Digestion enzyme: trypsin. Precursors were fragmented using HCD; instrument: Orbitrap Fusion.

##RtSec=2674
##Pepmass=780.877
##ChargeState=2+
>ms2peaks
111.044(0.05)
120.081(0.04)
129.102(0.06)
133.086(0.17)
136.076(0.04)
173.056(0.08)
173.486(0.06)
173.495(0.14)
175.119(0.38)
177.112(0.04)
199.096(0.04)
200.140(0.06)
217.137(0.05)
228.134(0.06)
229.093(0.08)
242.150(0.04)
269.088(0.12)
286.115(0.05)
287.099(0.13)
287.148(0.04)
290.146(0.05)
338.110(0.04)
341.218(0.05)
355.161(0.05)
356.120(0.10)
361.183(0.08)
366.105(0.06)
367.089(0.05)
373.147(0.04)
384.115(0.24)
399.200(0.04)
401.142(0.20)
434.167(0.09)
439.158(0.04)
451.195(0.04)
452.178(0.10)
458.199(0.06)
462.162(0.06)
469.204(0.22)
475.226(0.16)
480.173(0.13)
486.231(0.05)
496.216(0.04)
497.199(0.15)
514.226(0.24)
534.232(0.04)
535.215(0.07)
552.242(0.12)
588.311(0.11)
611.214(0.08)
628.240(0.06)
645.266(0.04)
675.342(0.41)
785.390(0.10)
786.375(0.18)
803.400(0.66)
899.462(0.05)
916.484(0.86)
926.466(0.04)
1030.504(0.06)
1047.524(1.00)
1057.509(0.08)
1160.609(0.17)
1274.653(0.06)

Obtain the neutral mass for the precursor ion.
1559.739 Da, i.e. (m/z − 1.00728) × 2.

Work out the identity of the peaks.
y1 at 175.119; y2 at 290.146; y3 at 361.183; y4 at 475.226; y5 at 588.311; y6 at 675.342; y7 at 803.400; y8 at 916.484; y9 at 1047.524; y10 at 1160.609; y11 at 1274.653; b2 at 173.056; b3 at 287.099; b4 at 401.142; b5 at 514.226; b6 at 645.266; y4-NH3 at 458.199; y7-H2O at 785.390; y7-NH3 at 786.375; y8-NH3 at 899.462; y9-NH3 at 1030.504; b3-H2O at 269.088; b4-NH3 at 384.115; b5-H2O at 496.216; b5-NH3 at 497.199; b6-NH3 at 628.240; a4 at 373.147; a5 at 486.231; internal NL-CO at 200.140; internal NL at 228.134; internal NN at 229.093; internal IQ at 242.150; internal GNN at 286.115; internal GNNL at 399.200

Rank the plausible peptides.
DGNNLMIQSLNADR (confidence 99%)

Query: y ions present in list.
y1, y2, y3, y4, y5, y6, y7, y8, y9, y10 and y11.

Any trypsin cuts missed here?
No missed sites.